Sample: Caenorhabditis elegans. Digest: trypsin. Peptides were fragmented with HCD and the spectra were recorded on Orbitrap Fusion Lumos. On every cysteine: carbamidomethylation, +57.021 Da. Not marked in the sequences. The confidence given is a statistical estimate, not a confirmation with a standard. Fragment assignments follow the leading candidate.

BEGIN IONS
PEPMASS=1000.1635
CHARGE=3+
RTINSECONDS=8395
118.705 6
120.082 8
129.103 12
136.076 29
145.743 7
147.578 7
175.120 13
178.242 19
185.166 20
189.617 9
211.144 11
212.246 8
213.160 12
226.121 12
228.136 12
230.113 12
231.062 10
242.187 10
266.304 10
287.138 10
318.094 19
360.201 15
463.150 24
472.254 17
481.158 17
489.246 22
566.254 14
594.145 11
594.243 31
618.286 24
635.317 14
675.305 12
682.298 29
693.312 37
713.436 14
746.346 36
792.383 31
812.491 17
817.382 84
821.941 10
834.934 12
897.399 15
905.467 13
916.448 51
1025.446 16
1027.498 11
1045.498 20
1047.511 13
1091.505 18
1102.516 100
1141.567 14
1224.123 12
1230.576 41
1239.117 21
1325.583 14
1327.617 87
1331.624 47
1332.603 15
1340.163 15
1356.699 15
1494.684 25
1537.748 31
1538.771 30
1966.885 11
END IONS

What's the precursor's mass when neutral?
Mass (neutral) 2997.469 Da, computed as (m/z − 1.00728) × 3.

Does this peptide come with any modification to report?
Nope.

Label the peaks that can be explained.
y1 +R: 175.120
y3 +AN: 360.201
y4 +E: 489.246
y5 +E: 618.286
y6 +Q: 746.346
y7 +A: 817.382
y8 +V: 916.448
y9 +E: 1045.498
y10 +G: 1102.516
y11 +Q: 1230.576
y12 +T: 1331.624
y13 +Y: 1494.684
y19²⁺: 1047.511
b2 +DD: 231.062
b3 +S: 318.094
b4 +Y: 481.158
b5 +L: 594.243
b6 +V: 693.312
b7 +V: 792.383
b8 +L: 905.467
b4-H2O: 463.150
b6-H2O: 675.305
internal LV-CO: 185.166
internal LV: 213.160
internal PAG: 226.121
internal TQ: 230.113
internal LK: 242.187
internal TQG: 287.138
internal PAGFV: 472.254
internal PAGFVY: 635.317
immonium F: 120.082
immonium Y: 136.076

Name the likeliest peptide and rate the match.
DDSYLVVLKPAGFVYTQGEVAQEEANR
Match probability: 0.99

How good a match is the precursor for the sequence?
Compared with the calculated m/z (1000.1646), the error amounts to -1.1 ppm.

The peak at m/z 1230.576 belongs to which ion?
At m/z 1230.576: y11, corresponding to the last 11 residues (QGEVAQEEANR), charge 1+.

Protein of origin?
Argonaute protein hrde-1 (hrde-1, Q09249), residues 186 to 212.